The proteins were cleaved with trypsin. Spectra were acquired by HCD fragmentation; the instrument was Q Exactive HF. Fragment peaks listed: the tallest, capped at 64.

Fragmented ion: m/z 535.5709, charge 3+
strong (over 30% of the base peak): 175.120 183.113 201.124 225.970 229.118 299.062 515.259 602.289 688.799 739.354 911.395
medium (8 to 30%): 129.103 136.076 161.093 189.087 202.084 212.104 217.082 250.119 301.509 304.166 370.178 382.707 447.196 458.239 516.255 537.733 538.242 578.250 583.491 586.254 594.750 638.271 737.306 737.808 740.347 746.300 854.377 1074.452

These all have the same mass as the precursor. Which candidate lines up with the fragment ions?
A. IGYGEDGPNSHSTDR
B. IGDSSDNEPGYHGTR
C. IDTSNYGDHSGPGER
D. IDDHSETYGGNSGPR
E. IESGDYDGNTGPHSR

Select C (IDTSNYGDHSGPGER). b and y ions matched to peaks: 2 for A, 2 for B, 16 for C, 4 for D and 3 for E.

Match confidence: 99%
Ions assigned:
- 911.395: y9
- 739.354: y7
- 602.289: y6
- 201.124: a2
- 515.259: y5
- 229.118: b2
- 175.120: y1
- 688.799: y13²⁺
- 537.733: y10²⁺
- 737.808: y14-NH3²⁺
- 1074.452: y10
- 737.306: y14-H2O²⁺
- 136.076: immonium Y
- 746.300: y14²⁺
- 189.087: TS internal
- 638.271: y12²⁺
- 217.082: DT internal
- 458.239: y4
- 594.750: y11²⁺
- 304.166: y2
- 447.196: y9-H2O²⁺
- 854.377: y8
- 370.178: y7²⁺
- 212.104: GPG internal
- 202.084: SN internal
- 161.093: TS-CO internal